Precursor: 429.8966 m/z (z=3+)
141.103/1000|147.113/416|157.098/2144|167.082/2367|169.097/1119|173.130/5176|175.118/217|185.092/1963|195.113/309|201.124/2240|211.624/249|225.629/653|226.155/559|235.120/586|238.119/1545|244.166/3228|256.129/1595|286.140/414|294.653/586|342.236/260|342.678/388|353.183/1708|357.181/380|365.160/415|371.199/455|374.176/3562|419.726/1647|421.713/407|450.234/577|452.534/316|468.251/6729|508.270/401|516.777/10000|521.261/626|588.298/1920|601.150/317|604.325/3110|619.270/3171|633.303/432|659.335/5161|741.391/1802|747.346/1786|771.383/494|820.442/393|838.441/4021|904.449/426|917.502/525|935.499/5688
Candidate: PSAPPPHSATTPK
Probability correct: 90%
Chemical formula: C57H90N16O18; Explained intensity: 65%; Bonds covered: 10 of 12; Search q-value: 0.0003; Observed mass: 1286.668 Da; Order taken from the database: P1-S2
Marked peaks: 516.777 y10^2, 468.251 y9^2, 935.499 y9, 838.441 y8, 244.166 y2, 604.325 y6, 167.082 b2-H2O, 157.098 a2, 185.092 b2, 741.391 y7, 353.183 b4, 419.726 y8^2, 256.129 b3, 238.119 b3-H2O, 169.097 int AP, 141.103 int AP-CO, 235.120 int PH, 450.234 b5, 226.155 y2-H2O, 771.383 b8, 371.199 y7^2, 147.113 y1, 421.713 b9^2, 508.270 y10-NH3^2, 342.678 b7^2, 195.113 int PP

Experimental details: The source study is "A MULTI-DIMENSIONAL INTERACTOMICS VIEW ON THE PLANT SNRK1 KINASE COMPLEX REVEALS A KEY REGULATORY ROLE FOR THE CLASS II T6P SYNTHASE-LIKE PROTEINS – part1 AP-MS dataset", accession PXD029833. Organism(s): Arabidopsis thaliana. Cleaved with trypsin.